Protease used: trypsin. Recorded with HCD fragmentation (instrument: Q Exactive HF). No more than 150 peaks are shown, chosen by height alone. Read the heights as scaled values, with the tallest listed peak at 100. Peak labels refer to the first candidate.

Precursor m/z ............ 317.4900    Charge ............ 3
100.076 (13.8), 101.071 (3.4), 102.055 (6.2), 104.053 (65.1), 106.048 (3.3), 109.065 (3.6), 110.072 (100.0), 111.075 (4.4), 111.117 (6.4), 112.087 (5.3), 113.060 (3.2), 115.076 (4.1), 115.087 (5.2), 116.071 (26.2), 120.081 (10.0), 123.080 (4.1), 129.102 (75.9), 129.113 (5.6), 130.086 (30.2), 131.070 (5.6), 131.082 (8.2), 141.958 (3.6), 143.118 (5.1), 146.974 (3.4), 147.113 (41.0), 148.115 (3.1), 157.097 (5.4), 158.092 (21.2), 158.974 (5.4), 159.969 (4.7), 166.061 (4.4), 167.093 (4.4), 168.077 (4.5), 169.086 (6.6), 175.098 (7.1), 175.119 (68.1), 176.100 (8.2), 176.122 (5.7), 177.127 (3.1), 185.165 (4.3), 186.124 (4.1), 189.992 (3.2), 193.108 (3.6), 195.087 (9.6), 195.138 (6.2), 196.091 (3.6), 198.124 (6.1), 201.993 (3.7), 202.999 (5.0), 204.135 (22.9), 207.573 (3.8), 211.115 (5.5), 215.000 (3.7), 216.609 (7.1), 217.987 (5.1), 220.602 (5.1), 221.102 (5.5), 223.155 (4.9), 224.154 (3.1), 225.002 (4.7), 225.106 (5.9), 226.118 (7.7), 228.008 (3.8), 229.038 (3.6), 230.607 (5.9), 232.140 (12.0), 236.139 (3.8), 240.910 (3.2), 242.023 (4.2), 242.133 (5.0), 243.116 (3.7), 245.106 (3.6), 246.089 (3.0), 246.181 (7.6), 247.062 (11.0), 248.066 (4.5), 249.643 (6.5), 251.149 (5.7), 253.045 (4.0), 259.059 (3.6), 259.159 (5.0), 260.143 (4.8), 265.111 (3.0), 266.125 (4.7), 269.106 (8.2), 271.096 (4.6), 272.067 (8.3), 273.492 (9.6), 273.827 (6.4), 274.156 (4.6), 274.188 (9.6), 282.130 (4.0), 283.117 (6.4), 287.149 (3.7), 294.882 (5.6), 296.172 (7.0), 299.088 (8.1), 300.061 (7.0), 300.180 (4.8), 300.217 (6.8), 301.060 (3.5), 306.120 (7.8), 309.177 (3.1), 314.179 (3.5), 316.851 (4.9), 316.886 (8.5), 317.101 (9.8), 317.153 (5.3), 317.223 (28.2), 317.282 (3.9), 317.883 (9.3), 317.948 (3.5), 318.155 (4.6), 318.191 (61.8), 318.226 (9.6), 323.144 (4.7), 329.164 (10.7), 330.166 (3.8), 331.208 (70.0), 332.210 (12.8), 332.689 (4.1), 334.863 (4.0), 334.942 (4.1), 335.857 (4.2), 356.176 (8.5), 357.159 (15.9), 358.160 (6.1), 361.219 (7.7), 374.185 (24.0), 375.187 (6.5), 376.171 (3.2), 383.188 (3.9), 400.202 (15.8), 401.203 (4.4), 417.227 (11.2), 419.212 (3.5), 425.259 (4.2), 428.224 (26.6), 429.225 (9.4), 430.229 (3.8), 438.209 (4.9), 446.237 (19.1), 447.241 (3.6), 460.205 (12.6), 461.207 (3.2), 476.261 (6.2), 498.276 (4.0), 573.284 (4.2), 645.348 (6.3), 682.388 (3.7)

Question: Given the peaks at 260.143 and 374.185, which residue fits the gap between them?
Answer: The two peaks differ by 114.042; this matches asparagine (N), residue mass 114.043.

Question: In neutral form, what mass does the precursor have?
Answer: 949.448 Da, the result of (m/z minus 1.00728) times 3.

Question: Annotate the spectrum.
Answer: 175.119: y1+ +R | 274.188: y2+ +V | 331.208: y3+ +G | 446.237: y4+ +D | 260.143: b2+ +KM | 374.185: b3+ +N | 158.092: y1-NH3+ | 314.179: y3-NH3+ | 428.224: y4-H2O+ | 242.133: b2-H2O+ | 243.116: b2-NH3+ | 356.176: b3-H2O+ | 357.159: b3-NH3+ | 104.053: immonium M | 112.087: immonium R-NH3 | 129.113: immonium R | 176.122: y1+ M+1 | 332.210: y3+ M+1 | 358.160: b3-NH3+ M+1 | 375.187: b3+ M+1 | 429.225: y4-H2O+ M+1 | 430.229: y4-H2O+ M+2 | 447.241: y4+ M+1

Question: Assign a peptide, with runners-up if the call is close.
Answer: KMNMDGVR [very high]

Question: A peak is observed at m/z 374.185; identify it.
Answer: That peak, m/z 374.185, is b3+: the first 3 residues (KMN), charge 1+.

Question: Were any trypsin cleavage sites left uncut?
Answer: The sequence shows 1: after K1.

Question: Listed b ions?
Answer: b2 and b3.